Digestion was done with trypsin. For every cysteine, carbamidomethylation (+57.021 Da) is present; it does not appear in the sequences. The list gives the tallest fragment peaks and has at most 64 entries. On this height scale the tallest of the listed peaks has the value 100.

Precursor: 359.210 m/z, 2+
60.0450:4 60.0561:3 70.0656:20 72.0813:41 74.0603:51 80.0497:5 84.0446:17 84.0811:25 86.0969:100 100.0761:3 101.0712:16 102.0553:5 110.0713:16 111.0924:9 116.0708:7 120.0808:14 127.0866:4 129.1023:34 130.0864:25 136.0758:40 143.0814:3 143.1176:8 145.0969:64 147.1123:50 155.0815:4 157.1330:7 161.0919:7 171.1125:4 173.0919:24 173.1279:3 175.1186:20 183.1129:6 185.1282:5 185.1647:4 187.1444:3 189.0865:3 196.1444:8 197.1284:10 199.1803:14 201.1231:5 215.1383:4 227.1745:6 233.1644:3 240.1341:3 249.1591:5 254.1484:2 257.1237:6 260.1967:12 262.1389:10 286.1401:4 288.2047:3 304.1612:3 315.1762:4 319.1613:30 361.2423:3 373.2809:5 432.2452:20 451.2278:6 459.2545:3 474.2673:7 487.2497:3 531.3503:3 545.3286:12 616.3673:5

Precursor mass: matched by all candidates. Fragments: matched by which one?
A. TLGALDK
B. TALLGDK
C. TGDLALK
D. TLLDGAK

B, peptide TALLGDK.

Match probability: 0.99
Ion assignments: 74.0603 a1, 84.0811 imm(K-NH3), 86.0969 imm(L/I), 129.1023 y1-H2O, 130.0864 y1-NH3, 143.1176 int. LG-CO, 145.0969 a2, 147.1123 y1, 155.0815 b2-H2O, 157.1330 int. AL-CO, 171.1125 int. LG, 173.0919 b2, 185.1282 int. AL, 199.1803 int. LL-CO, 227.1745 int. LL, 262.1389 y2, 286.1401 int. LGD, 319.1613 y3, 432.2452 y4, 545.3286 y5, 616.3673 y6